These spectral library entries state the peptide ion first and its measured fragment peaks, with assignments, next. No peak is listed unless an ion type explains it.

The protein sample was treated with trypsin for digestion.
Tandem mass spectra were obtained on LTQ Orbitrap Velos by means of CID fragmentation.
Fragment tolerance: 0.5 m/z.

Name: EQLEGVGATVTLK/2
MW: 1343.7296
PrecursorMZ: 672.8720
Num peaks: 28
240.03 49 b2-H2O
243.09 49 y2-NH3
353.16 163 b3-H2O
361.23 65 y3
460.30 44 y4
482.23 86 b4-H2O
539.28 205 b5-H2O
540.40 31 b5-H2O isotope
561.39 148 y5
628.36 58 a6
632.44 107 y6
638.26 248 b6-H2O
656.34 111 b6
663.64 118 parent-H2O 2+
689.41 999 y7
690.45 148 y7 isotope
695.34 37 b7-H2O
766.46 42 b8-H2O
788.51 90 y8
789.45 30 y8 isotope
827.53 28 y9-H2O
845.51 576 y9
846.54 90 y9 isotope
974.53 242 y10
975.57 34 y10 isotope
1087.65 157 y11
1088.64 30 y11 isotope
1198.61 45 b12
Probability correct: 0.99

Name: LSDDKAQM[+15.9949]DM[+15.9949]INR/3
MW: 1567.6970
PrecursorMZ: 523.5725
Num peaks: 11
173.08 22 a2
201.03 42 b2
402.30 21 y3
505.97 44 y8 2+
510.84 25 b9 2+
549.25 21 y4
569.87 32 y9 2+
627.46 113 y10 2+
664.26 24 y5
684.92 999 y11 2+
728.44 730 y12 2+
Probability correct: 0.99

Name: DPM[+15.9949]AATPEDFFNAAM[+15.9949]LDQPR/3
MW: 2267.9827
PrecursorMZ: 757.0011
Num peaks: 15
272.02 201 y2
400.22 178 y3
502.09 245 b5
515.28 199 y4
603.17 324 b6
628.39 226 y5
775.33 162 y6
821.41 408 b15 2+
828.43 908 y7-H2O
829.45 112 y7-H2O isotope
846.31 341 y7
877.95 198 b16 2+
935.50 283 b17 2+
999.49 999 b18 2+
1091.45 153 b10
Probability correct: 0.99

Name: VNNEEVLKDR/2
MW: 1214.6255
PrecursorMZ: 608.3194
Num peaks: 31
175.03 56 y1
214.01 84 b2
290.07 229 y2
418.21 250 y3
440.13 46 b4-NH3
457.14 77 b4
501.84 732 y8 2+
531.29 443 y4
532.45 165 y4 isotope
558.88 999 y9 2+
586.19 127 b5
599.60 793 parent-H2O 2+
600.26 213 parent-NH3 2+
630.38 363 y5
631.38 113 y5 isotope
668.29 69 b6-NH3
685.27 38 b6
741.49 58 y6-H2O
759.41 542 y6
760.35 207 y6 isotope
781.36 52 b7-NH3
798.37 40 b7
870.44 37 y7-H2O
888.41 226 y7
889.40 104 y7 isotope
985.44 88 y8-NH3
986.44 47 y8-NH3 isotope
1002.48 319 y8
1003.50 142 y8 isotope
1041.46 211 b9
1042.50 137 b9 isotope
Probability correct: 0.99

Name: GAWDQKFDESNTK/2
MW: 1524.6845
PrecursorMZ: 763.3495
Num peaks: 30
430.00 269 b4
449.17 348 y4
548.81 203 y9 2+
558.25 155 b5
560.18 117 y5-H2O
578.20 578 y5
579.20 135 y5 isotope
606.19 264 y10 2+
690.49 384 b12 2+ or y11-H2O 2+
693.25 321 y6
694.33 119 y6 isotope
699.47 999 y11 2+
735.00 143 y12 2+
754.44 864 parent-H2O 2+
816.34 110 b7-NH3
833.39 135 b7
840.34 982 y7
841.30 374 y7 isotope
948.37 403 b8
949.43 291 b8 isotope
968.38 531 y8
969.40 226 y8 isotope
1077.41 213 b9
1079.47 263 y9-NH3
1080.47 109 y9-NH3 isotope
1096.48 278 y9
1097.55 186 y9 isotope
1211.39 207 y10
1212.41 172 y10 isotope
1278.40 122 b11
Probability correct: 0.99